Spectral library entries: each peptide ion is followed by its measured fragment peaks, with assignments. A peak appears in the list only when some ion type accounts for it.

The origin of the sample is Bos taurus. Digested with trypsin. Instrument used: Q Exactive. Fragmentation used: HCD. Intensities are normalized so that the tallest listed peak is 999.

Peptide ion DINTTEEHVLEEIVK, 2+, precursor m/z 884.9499
147.113(599) [y1]
201.123(658) [a2]
229.118(375) [b2]
246.182(345) [y2]
762.397(322) [y13-NH3 2+]
770.897(570) [y13 2+]
771.398(999) [y13 2+ isotope]
875.953(510) [parent-H2O 2+]
876.444(518) [parent-NH3 2+]
1095.617(289) [y9]
1224.640(388) [y10]
1325.685(546) [y11]
1410.643(382) [b12]
1622.783(310) [b14]
Confidence: 99%

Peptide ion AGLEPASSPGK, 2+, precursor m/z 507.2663
143.117(49) [internal-GL-CO]
147.113(191) [y1]
171.112(85) [internal-GL]
187.108(34) [y2-NH3]
204.135(36) [y2]
215.138(40) [internal-LE-CO]
242.150(299) [b3]
243.132(124) [internal-LE]
300.155(66) [internal-GLE]
301.187(249) [y3]
322.175(180) [y7 2+]
343.200(109) [a4]
371.192(103) [b4]
388.217(53) [y4]
475.252(81) [y5]
546.286(46) [y6]
643.341(999) [y7]
754.372(94) [y8-H2O]
772.382(134) [y8]
Confidence: 99%

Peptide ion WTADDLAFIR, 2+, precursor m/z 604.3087
159.092(634) [imm W]
175.119(149) [y1]
260.141(125) [a2]
288.133(156) [b2]
288.202(102) [y2]
435.272(155) [y3]
506.310(316) [y4]
619.393(371) [y5]
734.413(278) [y6]
849.450(291) [y7]
920.485(999) [y8]
1021.532(543) [y9]
Confidence: 99%